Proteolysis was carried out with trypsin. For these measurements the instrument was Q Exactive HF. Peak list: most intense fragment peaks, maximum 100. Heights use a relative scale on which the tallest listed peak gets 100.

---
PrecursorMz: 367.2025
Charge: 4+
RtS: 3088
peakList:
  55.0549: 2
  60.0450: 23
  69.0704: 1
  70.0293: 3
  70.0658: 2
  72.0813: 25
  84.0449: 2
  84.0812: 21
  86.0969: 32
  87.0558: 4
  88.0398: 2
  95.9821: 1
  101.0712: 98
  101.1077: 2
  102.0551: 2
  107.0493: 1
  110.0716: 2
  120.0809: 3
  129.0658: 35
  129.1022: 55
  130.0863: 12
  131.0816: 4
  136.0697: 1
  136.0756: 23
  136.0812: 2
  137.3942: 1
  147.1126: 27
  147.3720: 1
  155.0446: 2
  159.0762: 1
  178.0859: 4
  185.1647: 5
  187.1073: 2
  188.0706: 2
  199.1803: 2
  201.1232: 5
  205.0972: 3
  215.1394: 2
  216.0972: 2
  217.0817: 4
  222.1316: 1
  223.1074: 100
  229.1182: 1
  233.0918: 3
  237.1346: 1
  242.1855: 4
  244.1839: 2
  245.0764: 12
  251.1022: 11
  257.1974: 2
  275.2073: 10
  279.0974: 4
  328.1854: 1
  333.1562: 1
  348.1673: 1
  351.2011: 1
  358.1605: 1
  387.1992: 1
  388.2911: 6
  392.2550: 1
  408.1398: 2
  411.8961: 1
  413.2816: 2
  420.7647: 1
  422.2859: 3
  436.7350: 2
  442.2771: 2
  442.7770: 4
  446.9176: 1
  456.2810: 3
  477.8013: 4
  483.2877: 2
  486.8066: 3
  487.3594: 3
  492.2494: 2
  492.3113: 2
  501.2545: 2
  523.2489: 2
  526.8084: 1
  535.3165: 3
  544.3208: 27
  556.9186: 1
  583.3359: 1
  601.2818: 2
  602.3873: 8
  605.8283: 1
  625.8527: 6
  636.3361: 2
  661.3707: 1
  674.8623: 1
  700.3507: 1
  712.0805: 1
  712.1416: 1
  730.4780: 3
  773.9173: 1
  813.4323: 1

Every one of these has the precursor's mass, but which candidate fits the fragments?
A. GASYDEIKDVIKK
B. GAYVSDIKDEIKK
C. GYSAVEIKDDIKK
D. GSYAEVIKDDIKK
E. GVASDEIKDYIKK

Answer: A
Count the b and y ions that match: 13 for A, 4 for B, 4 for C, 5 for D and 3 for E.

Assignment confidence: 99%
Peak labels:
60.0450 S immonium
72.0813 V immonium
84.0449 E-H2O immonium
84.0812 K-NH3 immonium
86.0969 L/I immonium
88.0398 D immonium
101.0712 a(2)
101.1077 K immonium
102.0551 E immonium
129.0658 b(2)
129.1022 y(1)-H2O
130.0863 y(1)-NH3
131.0816 AS-CO internal
136.0756 Y immonium
147.1126 y(1)
159.0762 AS internal
216.0972 b(3)
217.0817 DE-CO internal
223.1074 SY-CO internal
233.0918 SY-H2O internal
242.1855 IK internal
244.1839 y(4)++
245.0764 DE internal
251.1022 SY internal
257.1974 y(2)-H2O
275.2073 y(2)
279.0974 YD internal
328.1854 DVI internal
358.1605 DEI internal
388.2911 y(3)
408.1398 YDE internal
413.2816 y(7)-H2O++
422.2859 y(7)++
456.2810 IKDV internal
477.8013 y(8)-H2O++
486.8066 y(8)++
487.3594 y(4)
535.3165 y(9)-H2O++
544.3208 y(9)++
602.3873 y(5)
625.8527 y(10)++
730.4780 y(6)